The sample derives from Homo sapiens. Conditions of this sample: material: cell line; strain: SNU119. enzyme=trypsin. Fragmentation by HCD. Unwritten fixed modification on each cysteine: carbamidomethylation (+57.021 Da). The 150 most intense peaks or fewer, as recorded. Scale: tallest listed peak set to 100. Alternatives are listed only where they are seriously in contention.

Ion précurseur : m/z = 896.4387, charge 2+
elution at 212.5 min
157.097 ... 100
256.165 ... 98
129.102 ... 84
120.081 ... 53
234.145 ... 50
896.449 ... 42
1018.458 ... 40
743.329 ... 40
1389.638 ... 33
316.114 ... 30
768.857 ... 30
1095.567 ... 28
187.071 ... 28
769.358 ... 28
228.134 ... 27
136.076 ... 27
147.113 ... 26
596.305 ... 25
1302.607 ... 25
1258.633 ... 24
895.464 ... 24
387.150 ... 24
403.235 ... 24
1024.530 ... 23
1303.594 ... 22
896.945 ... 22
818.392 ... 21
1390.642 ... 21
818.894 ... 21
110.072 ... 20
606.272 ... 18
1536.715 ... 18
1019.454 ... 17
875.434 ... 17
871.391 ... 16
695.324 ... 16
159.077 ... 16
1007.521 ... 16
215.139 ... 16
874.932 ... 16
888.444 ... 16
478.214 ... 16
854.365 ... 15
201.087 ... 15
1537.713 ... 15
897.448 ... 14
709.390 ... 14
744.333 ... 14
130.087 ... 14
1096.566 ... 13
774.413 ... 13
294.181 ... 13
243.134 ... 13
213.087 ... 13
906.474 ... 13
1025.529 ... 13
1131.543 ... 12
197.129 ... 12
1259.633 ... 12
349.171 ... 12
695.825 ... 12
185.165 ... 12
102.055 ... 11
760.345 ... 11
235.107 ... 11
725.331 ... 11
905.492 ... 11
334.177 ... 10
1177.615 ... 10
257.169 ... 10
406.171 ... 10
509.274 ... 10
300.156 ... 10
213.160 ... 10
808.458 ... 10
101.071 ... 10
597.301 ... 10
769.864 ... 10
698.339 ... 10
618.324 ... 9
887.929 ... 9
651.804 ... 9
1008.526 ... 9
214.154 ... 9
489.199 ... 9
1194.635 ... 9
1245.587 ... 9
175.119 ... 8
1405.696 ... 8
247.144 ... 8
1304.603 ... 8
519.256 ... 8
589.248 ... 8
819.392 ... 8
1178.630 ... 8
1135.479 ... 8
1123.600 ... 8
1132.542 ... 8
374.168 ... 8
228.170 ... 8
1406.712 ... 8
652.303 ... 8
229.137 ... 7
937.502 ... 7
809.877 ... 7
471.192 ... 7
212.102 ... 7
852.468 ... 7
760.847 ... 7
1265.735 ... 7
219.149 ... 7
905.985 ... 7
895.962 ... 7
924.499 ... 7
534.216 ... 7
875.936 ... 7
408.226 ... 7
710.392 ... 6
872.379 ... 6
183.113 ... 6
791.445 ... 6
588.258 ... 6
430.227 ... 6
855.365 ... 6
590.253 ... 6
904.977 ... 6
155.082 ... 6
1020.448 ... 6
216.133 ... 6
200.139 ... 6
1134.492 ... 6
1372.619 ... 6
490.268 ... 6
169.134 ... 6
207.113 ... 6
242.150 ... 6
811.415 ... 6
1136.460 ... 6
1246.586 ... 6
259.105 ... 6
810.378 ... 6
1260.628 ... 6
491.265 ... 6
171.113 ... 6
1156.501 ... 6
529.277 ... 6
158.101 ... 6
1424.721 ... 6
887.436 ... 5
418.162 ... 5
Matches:
* (carb)-IVFSGNLFQHQEDSK (0.99)
Molecular formula: C79H118N22O26
Bonds covered: 14 of 14
Residues the ladder does not order: none
Peak identities: y1 +K (147.113), y2 +S (234.145), y3 +D (349.171), y4 +E (478.214), y5 +Q (606.272), y6 +H (743.329), y7 +Q (871.391), y8 +F (1018.458), y9 +L (1131.543), y10 +N (1245.587), y11 +G (1302.607), y11^2 (651.804), y12 +S (1389.638), y12^2 (695.324), y13 +F (1536.715), y13^2 (768.857), y14^2 +V (818.392), b1 +(carb)-I (157.097), b2 +V (256.165), b3 +F (403.235), b4 +S (490.268), b7 +GNL (774.413), y1-NH3 (130.087), y2-H2O (216.133), y5-H2O (588.258), y5-NH3 (589.248), y7-NH3 (854.365), y12-NH3 (1372.619), y13-NH3^2 (760.345), y14-NH3^2 (809.877), b5-H2O (529.277), a1 (129.102), a2 (228.170), precursor-H2O^2 (887.436), precursor-NH3^2 (887.929), int(NL-CO) (200.139), int(FS-CO) (207.113), int(VF-CO) (219.149), int(NL) (228.134), int(FS) (235.107), int(VF) (247.144), int(SGN) (259.105), int(VFS) (334.177), int(FSGN) (406.171), Q immonium (101.071), E immonium (102.055), H immonium (110.072), F immonium (120.081), b1+i (158.101), int(NL)+i (229.137), b2+i (257.169), y5-NH3+i (590.253), y11^2+i (652.303), y12^2+i (695.825), y6+i (744.333), y13-NH3^2+i (760.847), y13^2+i (769.358), y13^2+2i (769.864), y14-NH3^2+i (810.378), y14^2+i (818.894), y14^2+2i (819.392), y7-NH3+i (855.365), y8+i (1019.454), y8+2i (1020.448), y9+i (1132.542), y10+i (1246.586), y12+i (1390.642), y13+i (1537.713)